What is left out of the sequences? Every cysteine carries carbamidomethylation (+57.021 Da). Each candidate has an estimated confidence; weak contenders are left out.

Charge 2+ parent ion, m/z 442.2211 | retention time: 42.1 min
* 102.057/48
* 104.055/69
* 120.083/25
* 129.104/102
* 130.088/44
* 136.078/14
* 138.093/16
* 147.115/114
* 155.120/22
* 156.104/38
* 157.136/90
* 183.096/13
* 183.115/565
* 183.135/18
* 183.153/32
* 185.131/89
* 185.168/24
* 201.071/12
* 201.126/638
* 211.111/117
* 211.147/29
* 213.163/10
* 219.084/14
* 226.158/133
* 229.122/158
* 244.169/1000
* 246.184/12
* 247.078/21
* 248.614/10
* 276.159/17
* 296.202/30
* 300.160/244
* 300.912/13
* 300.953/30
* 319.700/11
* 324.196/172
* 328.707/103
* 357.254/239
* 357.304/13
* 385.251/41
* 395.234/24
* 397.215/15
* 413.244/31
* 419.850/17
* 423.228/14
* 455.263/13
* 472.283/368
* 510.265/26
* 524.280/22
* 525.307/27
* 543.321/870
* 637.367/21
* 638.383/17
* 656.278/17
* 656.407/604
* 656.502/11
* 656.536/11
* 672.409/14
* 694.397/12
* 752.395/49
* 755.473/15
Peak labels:
147.115	y1
276.159	y2
423.228	y3
524.280	y4
637.367	y5
752.395	y6
247.078	b2
129.104	y1-H2O
130.088	y1-NH3
219.084	a2
102.057	imm E
104.055	imm M
120.083	imm F
Proposed sequence: MDITFEK
How sure: 90%
Formula: C39H62N8O13S; Error: +13.5 ppm; Explained intensity: 9%; Cleavages seen: 6 of 6; Neutral mass: 882.428 Da; Residues whose order the peaks leave open: none
Likely also present: EVLADLPK/2 at m/z 442.77, with b2 229.122, y2 244.169, y3 357.254, b4 413.244, y4 472.283, y5 543.321, y6 656.407, y7 755.473

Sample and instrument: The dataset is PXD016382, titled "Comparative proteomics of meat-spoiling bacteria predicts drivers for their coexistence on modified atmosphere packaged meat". The sample: material: bacterial cells; medium: meat simulation medium; time: exponential growth phase. Digested with trypsin. The fragmentation method was HCD, and the measurements were made on Q Exactive HF-X.